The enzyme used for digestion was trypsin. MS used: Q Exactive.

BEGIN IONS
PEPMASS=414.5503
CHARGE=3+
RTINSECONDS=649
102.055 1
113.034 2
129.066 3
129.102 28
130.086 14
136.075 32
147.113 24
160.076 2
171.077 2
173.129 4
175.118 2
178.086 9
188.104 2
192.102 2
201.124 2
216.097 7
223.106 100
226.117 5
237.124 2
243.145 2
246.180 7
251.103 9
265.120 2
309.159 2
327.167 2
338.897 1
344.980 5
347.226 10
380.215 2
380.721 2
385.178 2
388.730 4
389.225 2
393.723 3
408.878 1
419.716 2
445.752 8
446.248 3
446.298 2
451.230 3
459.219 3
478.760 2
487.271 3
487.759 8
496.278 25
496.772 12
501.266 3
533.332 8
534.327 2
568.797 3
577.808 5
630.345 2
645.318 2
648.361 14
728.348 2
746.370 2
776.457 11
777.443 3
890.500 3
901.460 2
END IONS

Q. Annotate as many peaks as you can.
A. 147.11 -> y1 +K | 246.18 -> y2 +V | 347.23 -> y3 +T | 446.30 -> y4 +V | 533.33 -> y5 +S | 648.36 -> y6 +D | 776.46 -> y7 +K | 388.73 -> y7++ | 890.50 -> y8 +N | 445.75 -> y8++ | 496.28 -> y9++ +T | 577.81 -> y10++ +Y | 251.10 -> b2 +SY | 129.10 -> y1-H2O | 130.09 -> y1-NH3 | 630.35 -> y6-H2O | 380.22 -> y7-NH3++ | 487.27 -> y9-H2O++ | 487.76 -> y9-NH3++ | 568.80 -> y10-H2O++ | 223.11 -> a2 | 408.88 -> parent-NH3+++ | 173.13 -> internal VT-CO | 188.10 -> internal TN-CO | 201.12 -> internal VT | 216.10 -> internal TN | 237.12 -> internal YT-CO | 243.15 -> internal NK | 265.12 -> internal YT | 459.22 -> internal TNKD | 136.08 -> imm(Y)

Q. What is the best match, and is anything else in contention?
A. SYTNKDSVTVK - 0.99

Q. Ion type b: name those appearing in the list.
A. b2.

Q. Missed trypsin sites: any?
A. The enzyme failed to cut after K5, giving a count of 1.

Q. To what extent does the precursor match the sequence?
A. Taking 414.5506 as the calculated m/z, the error equals -0.7 ppm.